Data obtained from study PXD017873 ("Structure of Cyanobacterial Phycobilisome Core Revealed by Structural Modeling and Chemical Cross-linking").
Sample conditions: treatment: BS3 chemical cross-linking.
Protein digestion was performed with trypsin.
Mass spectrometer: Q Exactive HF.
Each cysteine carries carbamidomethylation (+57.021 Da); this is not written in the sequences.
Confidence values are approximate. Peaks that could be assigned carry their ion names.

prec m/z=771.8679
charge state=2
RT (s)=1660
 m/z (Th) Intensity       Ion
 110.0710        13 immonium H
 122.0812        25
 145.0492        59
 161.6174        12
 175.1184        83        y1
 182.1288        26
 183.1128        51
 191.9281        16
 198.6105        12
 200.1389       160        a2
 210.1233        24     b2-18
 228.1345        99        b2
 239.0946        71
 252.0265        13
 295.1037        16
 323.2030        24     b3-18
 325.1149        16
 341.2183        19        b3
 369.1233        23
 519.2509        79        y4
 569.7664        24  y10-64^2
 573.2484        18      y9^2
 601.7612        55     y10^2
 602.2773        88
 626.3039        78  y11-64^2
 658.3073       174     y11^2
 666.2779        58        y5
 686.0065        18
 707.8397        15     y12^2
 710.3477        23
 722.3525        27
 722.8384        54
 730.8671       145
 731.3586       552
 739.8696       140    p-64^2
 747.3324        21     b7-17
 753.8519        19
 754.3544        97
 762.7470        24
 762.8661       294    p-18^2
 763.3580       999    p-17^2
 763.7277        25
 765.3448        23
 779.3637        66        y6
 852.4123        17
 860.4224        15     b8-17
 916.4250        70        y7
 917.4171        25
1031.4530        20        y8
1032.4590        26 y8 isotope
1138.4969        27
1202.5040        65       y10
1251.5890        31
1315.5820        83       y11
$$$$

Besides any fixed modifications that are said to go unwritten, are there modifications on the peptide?
Yes; oxidation on M9.

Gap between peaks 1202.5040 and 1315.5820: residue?
Between the peaks lies a gap of 113.0780, matching leucine or isoleucine (L/I), for which the residue mass is 113.0841.

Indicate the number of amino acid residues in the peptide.
The peptide has 13 residues.

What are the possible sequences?
#1 QVLGNDHLM(ox)SQER | high